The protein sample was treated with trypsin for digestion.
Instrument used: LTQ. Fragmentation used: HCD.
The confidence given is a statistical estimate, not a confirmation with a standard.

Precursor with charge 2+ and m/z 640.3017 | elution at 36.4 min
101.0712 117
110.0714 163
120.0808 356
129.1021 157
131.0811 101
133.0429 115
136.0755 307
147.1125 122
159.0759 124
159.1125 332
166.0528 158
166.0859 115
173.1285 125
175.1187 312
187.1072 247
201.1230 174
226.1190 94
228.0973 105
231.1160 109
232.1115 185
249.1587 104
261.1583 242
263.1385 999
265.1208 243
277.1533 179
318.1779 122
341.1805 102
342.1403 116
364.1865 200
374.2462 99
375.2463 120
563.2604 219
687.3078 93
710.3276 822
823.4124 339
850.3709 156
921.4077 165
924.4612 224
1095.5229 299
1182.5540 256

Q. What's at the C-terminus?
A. Arginine (R).

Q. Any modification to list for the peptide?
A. Negative.

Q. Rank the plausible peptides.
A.
- SASLAYFDSYR (confidence 99%)

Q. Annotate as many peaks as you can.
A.
120.08 Imm-F
131.08 a2
136.08 Imm-Y
159.08 b2
175.12 y1
228.10 b3-H2O
341.18 b4-H2O
687.31 y5
850.37 y6
921.41 y7